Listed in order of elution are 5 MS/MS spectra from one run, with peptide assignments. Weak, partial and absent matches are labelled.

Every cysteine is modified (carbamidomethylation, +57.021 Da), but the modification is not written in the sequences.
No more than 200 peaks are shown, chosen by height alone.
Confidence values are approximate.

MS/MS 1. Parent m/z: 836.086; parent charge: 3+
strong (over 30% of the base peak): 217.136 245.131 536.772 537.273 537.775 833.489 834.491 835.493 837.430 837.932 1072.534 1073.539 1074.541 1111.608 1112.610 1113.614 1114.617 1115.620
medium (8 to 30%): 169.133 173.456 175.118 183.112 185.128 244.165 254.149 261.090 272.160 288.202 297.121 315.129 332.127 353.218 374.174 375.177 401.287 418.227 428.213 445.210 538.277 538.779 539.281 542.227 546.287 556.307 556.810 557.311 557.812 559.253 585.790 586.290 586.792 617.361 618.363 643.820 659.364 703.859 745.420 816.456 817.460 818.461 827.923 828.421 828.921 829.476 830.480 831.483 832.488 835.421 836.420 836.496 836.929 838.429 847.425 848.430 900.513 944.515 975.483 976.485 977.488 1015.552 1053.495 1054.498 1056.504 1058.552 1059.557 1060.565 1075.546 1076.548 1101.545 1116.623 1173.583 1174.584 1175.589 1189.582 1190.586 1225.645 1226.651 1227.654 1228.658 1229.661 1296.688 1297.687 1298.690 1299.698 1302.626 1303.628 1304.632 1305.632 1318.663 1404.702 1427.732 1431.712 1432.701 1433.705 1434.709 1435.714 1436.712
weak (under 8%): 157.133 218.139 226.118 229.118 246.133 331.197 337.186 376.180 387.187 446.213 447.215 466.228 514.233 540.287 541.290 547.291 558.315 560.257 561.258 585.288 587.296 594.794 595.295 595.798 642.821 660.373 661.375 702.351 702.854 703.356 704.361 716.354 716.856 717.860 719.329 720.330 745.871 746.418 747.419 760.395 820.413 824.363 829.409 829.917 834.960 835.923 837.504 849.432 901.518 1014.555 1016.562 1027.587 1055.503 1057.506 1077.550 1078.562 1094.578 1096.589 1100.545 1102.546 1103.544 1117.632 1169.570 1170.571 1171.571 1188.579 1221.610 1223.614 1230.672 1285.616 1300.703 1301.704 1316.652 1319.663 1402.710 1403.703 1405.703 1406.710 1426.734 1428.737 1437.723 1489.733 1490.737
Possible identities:
  VETHNHPTAISPFPGASTGAGGEIR isolated at M+3 (probable, 90%)
Annotated peaks: 175.118 y1, 229.118 b2, 288.202 y2, 536.772 y12++, 537.273 y12++ 13C, 537.775 y12++ 13C2, 538.277 y12++ 13C3, 642.821 b12++, 702.351 y15++, 702.854 y15++ 13C, 703.356 y15++ 13C2, 703.859 y15++ 13C3, 716.354 b13++, 716.856 b13++ 13C, 760.395 y8, 829.409 prec-NH3+++, 847.425 y9, 848.430 y9 13C, 849.432 y9 13C2, 975.483 y11, 976.485 y11 13C, 977.488 y11 13C2, 1072.534 y12, 1073.539 y12 13C, 1074.541 y12 13C2, 1075.546 y12 13C3, 1100.545 b10, 1101.545 b10 13C, 1102.546 b10 13C2, 1103.544 b10 13C3, 1169.570 b11-H2O, 1170.571 b11-H2O 13C, 1171.571 b11-H2O 13C2, 1316.652 y14, 1403.703 a13, 1404.702 a13 13C, 1405.703 a13 13C2, 1406.710 a13 13C3, 1431.712 b13

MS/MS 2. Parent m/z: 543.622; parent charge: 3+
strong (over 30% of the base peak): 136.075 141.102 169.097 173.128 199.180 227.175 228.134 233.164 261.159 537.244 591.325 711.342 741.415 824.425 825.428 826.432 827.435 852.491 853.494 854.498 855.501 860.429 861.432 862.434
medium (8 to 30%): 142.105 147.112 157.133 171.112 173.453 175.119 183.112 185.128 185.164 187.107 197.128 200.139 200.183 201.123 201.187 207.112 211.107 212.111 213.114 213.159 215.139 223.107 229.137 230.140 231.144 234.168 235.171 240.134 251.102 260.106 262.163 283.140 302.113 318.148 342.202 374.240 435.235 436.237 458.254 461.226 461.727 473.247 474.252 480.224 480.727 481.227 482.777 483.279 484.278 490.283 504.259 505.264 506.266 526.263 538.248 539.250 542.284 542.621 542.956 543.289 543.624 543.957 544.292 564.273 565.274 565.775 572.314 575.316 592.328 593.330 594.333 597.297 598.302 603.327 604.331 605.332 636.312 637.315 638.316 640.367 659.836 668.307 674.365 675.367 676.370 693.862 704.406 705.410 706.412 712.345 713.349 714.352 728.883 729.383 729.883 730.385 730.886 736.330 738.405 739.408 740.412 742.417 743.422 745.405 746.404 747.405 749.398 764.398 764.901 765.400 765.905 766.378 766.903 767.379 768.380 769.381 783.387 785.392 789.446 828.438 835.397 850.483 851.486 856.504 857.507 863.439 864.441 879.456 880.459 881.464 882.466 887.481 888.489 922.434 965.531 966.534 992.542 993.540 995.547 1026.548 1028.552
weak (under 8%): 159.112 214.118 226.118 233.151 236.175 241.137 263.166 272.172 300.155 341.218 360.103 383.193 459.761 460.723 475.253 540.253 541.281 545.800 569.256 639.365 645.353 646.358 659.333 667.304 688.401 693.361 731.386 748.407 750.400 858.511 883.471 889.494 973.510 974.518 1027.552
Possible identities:
  VSDIHDVILVGGM[+15.9949]TR isolated at M+1 (probable, 90%)
Annotated peaks: 159.112 a2, 169.097 b2-H2O, 175.119 y1, 187.107 b2, 473.247 y5-CH4SO, 474.252 y5-CH4SO 13C, 475.253 y5-CH4SO 13C2, 480.224 y4, 481.227 y4 13C, 537.244 y5, 538.248 y5 13C, 539.250 y5 13C2, 540.253 y5 13C3, 543.289 prec+++, 543.624 prec+++ 13C, 543.957 prec+++ 13C2, 544.292 prec+++ 13C3, 572.314 y6-CH4SO, 603.327 b12++, 636.312 y6, 637.315 y6 13C, 667.304 b6, 668.307 b6 13C, 749.398 y7, 750.400 y7 13C, 764.901 y14++, 765.400 y14++ 13C, 765.905 y14++ 13C2, 766.378 b7, 767.379 b7 13C, 768.380 b7 13C2, 879.456 b8, 880.459 b8 13C, 881.464 b8 13C2, 882.466 b8 13C3, 992.542 b9, 993.540 b9 13C

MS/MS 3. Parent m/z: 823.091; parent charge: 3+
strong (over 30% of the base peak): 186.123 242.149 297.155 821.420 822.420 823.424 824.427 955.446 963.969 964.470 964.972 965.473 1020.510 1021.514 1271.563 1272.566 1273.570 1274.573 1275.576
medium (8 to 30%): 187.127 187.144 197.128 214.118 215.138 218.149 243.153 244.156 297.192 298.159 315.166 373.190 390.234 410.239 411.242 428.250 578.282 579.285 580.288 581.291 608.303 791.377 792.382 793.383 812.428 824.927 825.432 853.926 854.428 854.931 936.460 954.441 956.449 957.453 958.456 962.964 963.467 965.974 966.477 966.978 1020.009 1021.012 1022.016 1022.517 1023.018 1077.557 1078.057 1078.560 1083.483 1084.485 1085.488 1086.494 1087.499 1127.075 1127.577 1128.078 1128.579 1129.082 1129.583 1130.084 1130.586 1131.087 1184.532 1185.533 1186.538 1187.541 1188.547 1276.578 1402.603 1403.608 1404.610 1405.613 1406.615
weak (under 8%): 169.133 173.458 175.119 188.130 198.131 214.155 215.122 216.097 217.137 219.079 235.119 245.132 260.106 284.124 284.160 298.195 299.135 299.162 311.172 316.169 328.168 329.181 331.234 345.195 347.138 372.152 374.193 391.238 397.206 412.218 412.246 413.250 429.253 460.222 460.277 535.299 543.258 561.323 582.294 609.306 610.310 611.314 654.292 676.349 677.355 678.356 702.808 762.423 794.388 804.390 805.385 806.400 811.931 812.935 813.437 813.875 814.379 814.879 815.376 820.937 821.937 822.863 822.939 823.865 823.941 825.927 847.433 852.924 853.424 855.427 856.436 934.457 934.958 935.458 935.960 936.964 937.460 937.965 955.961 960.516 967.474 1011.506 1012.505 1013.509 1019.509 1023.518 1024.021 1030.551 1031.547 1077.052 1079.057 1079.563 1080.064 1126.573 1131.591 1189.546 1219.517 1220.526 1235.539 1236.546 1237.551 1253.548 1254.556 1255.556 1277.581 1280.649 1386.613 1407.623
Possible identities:
  NVTIIGYGSQGHAHALNLNDSGVK isolated at M+2 (probable, 90%)
Annotated peaks: 186.123 a2, 187.127 a2 13C, 214.118 b2, 215.122 b2 13C, 297.155 b3-H2O, 298.159 b3-H2O 13C, 315.166 b3, 316.169 b3 13C, 390.234 y4, 391.238 y4 13C, 410.239 b4-H2O, 411.242 b4-H2O 13C, 412.246 b4-H2O 13C2, 413.250 b4-H2O 13C3, 428.250 b4, 429.253 b4 13C, 822.420 prec+++, 852.924 y17++, 853.424 y17++ 13C, 853.926 y17++ 13C2, 854.428 y17++ 13C3, 934.457 y18++, 934.958 y18++ 13C, 935.458 y18++ 13C2, 935.960 y18++ 13C3, 962.964 y19++, 963.467 y19++ 13C, 963.969 y19++ 13C2, 964.470 y19++ 13C3, 1019.509 y20++, 1020.009 y20++ 13C, 1020.510 y20++ 13C2, 1021.012 y20++ 13C3, 1030.551 y10, 1031.547 y10 13C, 1126.573 y22++, 1127.075 y22++ 13C, 1127.577 y22++ 13C2, 1128.078 y22++ 13C3

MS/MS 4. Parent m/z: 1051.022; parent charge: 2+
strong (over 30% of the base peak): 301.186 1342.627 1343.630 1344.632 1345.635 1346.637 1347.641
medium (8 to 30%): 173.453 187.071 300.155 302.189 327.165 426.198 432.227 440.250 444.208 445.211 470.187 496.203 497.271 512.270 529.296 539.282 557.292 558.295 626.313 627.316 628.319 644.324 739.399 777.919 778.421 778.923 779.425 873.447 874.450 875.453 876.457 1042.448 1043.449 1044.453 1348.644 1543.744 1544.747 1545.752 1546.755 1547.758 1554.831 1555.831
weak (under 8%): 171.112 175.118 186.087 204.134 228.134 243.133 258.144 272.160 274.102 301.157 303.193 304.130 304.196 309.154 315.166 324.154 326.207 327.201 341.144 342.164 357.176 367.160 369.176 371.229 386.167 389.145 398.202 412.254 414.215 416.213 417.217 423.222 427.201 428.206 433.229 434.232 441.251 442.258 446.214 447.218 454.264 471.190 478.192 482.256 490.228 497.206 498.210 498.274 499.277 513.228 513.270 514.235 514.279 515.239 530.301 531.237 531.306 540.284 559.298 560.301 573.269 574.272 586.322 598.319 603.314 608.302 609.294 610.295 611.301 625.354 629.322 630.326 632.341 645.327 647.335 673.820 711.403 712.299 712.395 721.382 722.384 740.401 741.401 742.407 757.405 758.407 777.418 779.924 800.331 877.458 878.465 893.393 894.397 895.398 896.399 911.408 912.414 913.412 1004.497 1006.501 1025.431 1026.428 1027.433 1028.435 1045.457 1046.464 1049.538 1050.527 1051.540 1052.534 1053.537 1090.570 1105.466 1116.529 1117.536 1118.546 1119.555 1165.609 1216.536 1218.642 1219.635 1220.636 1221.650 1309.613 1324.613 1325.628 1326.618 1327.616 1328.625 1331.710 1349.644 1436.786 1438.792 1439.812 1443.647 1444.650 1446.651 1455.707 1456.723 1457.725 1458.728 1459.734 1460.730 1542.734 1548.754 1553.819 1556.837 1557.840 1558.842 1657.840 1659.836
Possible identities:
  SGLGELSIPENEPGSSIMPGK isolated at M+2 (secure, 99%)
Annotated peaks: 204.134 y2, 228.134 GLG internal, 258.144 b3, 300.155 LGE internal, 301.157 LGE internal 13C, 301.186 y3, 302.189 y3 13C, 303.193 y3 13C2, 304.196 y3 13C3, 315.166 b4, 341.144 PEN internal, 357.176 GLGE internal, 414.215 y4-H2O, 416.213 a5, 417.217 a5 13C, 426.198 b5-H2O, 427.201 b5-H2O 13C, 432.227 y4, 433.229 y4 13C, 444.208 b5, 445.211 b5 13C, 446.214 b5 13C2, 447.218 b5 13C3, 470.187 PENE internal, 471.190 PENE internal 13C, 529.296 a6, 530.301 a6 13C, 531.306 a6 13C2, 539.282 b6-H2O, 540.284 b6-H2O 13C, 557.292 b6, 558.295 b6 13C, 559.298 b6 13C2, 560.301 b6 13C3, 573.269 PGSSIM internal, 574.272 PGSSIM internal 13C, 626.313 b7-H2O, 627.316 b7-H2O 13C, 628.319 b7-H2O 13C2, 629.322 b7-H2O 13C3, 632.341 y6, 644.324 b7, 645.327 b7 13C, 739.399 b8-H2O, 740.401 b8-H2O 13C, 741.401 b8-H2O 13C2, 742.407 b8-H2O 13C3, 757.405 b8, 758.407 b8 13C, 873.447 y9, 874.450 y9 13C, 875.453 y9 13C2, 876.457 y9 13C3, 1006.501 y20++, 1116.529 y11, 1117.536 y11 13C, 1118.546 y11 13C2, 1119.555 y11 13C3, 1324.613 y13-H2O, 1342.627 y13, 1343.630 y13 13C, 1344.632 y13 13C2, 1345.635 y13 13C3, 1455.707 y14, 1456.723 y14 13C, 1457.725 y14 13C2, 1458.728 y14 13C3, 1542.734 y15, 1543.744 y15 13C, 1544.747 y15 13C2, 1545.752 y15 13C3

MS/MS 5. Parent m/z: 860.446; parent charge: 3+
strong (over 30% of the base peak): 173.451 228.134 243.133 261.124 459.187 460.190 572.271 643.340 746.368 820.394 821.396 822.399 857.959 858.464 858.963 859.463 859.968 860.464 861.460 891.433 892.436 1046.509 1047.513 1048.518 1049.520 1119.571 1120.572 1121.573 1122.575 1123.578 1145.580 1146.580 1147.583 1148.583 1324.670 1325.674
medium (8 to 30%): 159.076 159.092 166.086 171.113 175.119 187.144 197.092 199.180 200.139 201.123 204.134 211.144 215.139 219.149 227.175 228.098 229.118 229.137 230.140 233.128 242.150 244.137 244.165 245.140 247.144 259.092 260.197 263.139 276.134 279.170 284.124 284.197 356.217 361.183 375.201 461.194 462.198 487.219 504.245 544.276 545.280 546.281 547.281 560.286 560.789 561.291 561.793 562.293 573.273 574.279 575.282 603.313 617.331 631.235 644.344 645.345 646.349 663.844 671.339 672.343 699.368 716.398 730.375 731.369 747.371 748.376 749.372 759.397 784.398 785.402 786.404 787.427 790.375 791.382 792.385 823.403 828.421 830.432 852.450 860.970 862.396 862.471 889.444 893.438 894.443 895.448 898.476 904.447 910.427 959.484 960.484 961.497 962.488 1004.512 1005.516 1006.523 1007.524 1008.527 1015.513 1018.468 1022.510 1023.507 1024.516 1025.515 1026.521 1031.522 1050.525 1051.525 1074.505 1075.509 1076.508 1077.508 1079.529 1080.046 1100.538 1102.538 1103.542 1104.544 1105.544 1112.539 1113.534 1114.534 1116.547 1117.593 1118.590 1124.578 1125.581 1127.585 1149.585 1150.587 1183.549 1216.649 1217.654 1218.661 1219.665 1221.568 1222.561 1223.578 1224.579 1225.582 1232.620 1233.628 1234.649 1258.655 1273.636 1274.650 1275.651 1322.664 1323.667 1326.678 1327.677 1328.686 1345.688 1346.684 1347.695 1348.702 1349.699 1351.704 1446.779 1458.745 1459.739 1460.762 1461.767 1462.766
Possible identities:
  IELSSTQQTEINLPYITADASGPK isolated at M+3 (favoured, 80%)
  other (outside chance, 20%)
Annotated peaks: 215.139 a2, 243.133 b2, 244.137 b2 13C, 244.165 y2, 356.217 b3, 560.286 y11++, 560.789 y11++ 13C, 561.291 y11++ 13C2, 561.793 y11++ 13C3, 746.368 y8, 747.371 y8 13C, 748.376 y8 13C2, 1004.512 y10-H2O, 1005.516 y10-H2O 13C, 1006.523 y10-H2O 13C2, 1007.524 y10-H2O 13C3, 1015.513 y19-NH3++, 1022.510 y10, 1023.507 y10 13C, 1024.516 y10 13C2, 1025.515 y10 13C3, 1102.538 y11-NH3, 1103.542 y11-NH3 13C, 1104.544 y11-NH3 13C2, 1105.544 y11-NH3 13C3, 1119.571 y11, 1120.572 y11 13C, 1121.573 y11 13C2, 1122.575 y11 13C3, 1346.684 y13, 1347.695 y13 13C, 1348.702 y13 13C2, 1349.699 y13 13C3

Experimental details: Proteolysis: trypsin. Instrument used: Orbitrap Fusion. Fragmentation used: HCD.